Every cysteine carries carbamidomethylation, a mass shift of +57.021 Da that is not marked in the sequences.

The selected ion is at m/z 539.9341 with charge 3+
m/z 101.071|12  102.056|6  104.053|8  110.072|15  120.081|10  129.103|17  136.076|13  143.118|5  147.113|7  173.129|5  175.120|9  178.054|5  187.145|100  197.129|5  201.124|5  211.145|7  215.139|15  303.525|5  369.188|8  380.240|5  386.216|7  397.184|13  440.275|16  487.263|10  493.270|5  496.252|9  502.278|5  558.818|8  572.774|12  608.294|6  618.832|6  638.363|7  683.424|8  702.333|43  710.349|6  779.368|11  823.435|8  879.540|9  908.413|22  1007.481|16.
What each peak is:
- 175.12: y1
- 386.22: y3
- 487.26: y4
- 779.37: y6
- 908.41: y7
- 1007.48: y8
- 572.77: y9++
- 608.29: y10++
- 702.33: y12++
- 215.14: b2
- 369.19: y3-NH3
- 197.13: b2-H2O
- 187.15: a2
- 173.13: internal-IS-CO
- 201.12: internal-IS
- 397.18: internal-STAH
- 102.06: imm E
- 110.07: imm H
- 136.08: imm Y
Possible peptides:
- TISTAHVEYETPNR: high, 99%
Modifications: none; Calculated mass: 1616.7794 Da; Precursor mass error: +0.6 ppm; Bonds covered: 9 of 13; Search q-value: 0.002; Precursor neutral mass: 1616.780 Da; Peptide ends: one end was not made by the enzyme; Order not shown by the fragments: T1-I2, S3-T4, Y9-E10, P12-N13

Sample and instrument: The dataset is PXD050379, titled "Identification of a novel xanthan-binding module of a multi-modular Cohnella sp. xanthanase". organism=Cohnella sp. A xanthan-degrading Cohnella sp. isolate from spoiled food thickener was grown on LB, glucose mineral medium or xanthan mineral medium. Culture supernatant secretomes (three biological replicates per medium) were compared by label-free proteomics to find xanthan-induced enzymes, leading to the xanthanase CspXan9 and its novel CBM66 xanthan-binding module. Sample details: strain: 56 VKM B-36720; genome: JAZDQE000000000; material: culture supernatant (secretome); extract: in-gel tryptic digest. Digestion: trypsin. Acquisition: HCD on Q Exactive HF.